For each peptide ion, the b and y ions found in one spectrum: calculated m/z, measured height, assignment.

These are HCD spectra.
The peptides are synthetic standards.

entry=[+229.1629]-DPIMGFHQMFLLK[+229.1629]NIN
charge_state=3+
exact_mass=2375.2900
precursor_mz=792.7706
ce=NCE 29
m/z;Int.;Ion
345.197;22;b1
514.265;44;b7^2
578.295;100;b8^2
643.815;44;b9^2
717.349;33;b10^2
743.396;22;b5
773.891;22;b11^2
830.530;11;y5
890.464;22;b6

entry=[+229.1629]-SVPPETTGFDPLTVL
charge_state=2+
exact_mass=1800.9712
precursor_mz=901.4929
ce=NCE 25
m/z;Int.;Ion
317.202;4;b1
332.218;4;y3
416.271;41;b2
542.355;14;y5
739.419;10;b5
840.466;15;b6
941.514;15;b7
998.536;7;b8
1145.604;31;b9
1260.631;100;b10
1386.715;5;y13
1470.768;8;b12

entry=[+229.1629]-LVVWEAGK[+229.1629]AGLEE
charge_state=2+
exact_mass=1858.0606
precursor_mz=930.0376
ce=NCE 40
m/z;Int.;Ion
343.254;100;b1
442.323;88;b2
541.391;46;b3
671.418;6;b8^2
706.937;3;b9^2
727.470;12;b4
735.448;4;b10^2
856.513;16;b5
875.504;4;y6
927.550;4;b6
932.525;8;y7
984.572;3;b7
1003.562;9;y8
1132.605;4;y9
1318.684;4;y10
1417.752;2;y11

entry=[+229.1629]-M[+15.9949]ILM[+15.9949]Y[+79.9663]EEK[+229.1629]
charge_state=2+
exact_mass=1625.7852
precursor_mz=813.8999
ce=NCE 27
m/z;Int.;Ion
376.276;17;y1
377.206;17;b1
490.290;14;b2
505.318;8;y2
603.374;9;b3
634.361;3;y3
750.409;100;b4
877.391;3;y4
1024.426;4;y5
1122.481;2;b6
1137.510;7;y6
1250.594;4;y7
1251.524;3;b7

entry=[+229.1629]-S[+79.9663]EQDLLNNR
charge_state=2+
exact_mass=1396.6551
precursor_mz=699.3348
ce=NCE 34
m/z;Int.;Ion
175.119;37;y1
289.162;13;y2
397.169;18;b1
403.205;16;y3
516.289;17;y4
526.211;5;b2
629.373;100;y5
654.270;7;b3
744.400;16;y6
769.297;38;b4
872.458;19;y7
882.381;13;b5
995.465;6;b6
1001.501;17;y8
1109.508;3;b7

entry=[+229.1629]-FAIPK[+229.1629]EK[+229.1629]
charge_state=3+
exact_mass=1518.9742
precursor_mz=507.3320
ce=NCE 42
m/z;Int.;Ion
376.276;27;y1
377.239;61;b1
431.792;2;y3^2
448.276;100;b2
480.318;27;y4^2
505.318;21;y2
508.339;7;b5^2
536.860;5;y5^2
561.360;36;b3
572.379;3;y6^2
862.576;3;y3
959.629;21;y4

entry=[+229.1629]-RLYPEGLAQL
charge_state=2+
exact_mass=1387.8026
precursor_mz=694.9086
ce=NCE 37
m/z;Int.;Ion
132.102;12;y1
260.160;16;y2
386.271;20;b1
444.761;35;b5^2
473.271;77;b6^2
499.355;9;b2
501.303;2;y5
529.813;100;b7^2
565.332;75;b8^2
629.361;51;b9^2
662.419;25;b3
727.398;4;y7
888.514;19;b5
945.536;42;b6
1058.620;27;b7
1129.657;28;b8
1257.715;2;b9

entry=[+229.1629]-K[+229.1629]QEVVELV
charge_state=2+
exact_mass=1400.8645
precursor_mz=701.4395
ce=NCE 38
m/z;Int.;Ion
231.170;8;y2
472.302;75;b4^2
521.837;60;b5^2
586.358;100;b6^2
587.428;5;b1
642.900;12;b7^2
687.392;2;y6
715.487;3;b2
844.529;7;b3
943.598;6;b4
1042.666;4;b5
1171.709;4;b6

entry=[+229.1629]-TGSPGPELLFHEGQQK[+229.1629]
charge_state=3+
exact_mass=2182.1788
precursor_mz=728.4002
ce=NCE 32
m/z;Int.;Ion
331.218;6;b1
376.276;26;y1
388.239;4;b2
475.271;34;b3
478.262;68;y6^2
504.334;25;y2
551.796;25;y7^2
608.338;9;y8^2
629.346;26;b5
632.393;14;y3
664.880;9;y9^2
683.372;27;b11^2
689.414;100;y4
726.398;2;b6
729.401;98;y10^2
747.893;38;b12^2
776.404;13;b13^2
777.927;4;y11^2
806.438;2;y12^2
818.457;83;y5
840.433;9;b14^2
854.965;15;y13^2
855.441;70;b7
898.481;3;y14^2
904.462;6;b15^2
926.991;3;y15^2
955.516;52;y6
968.525;45;b8
1081.609;45;b9
1102.584;29;y7
1215.668;6;y8
1228.677;47;b10
1328.752;1;y9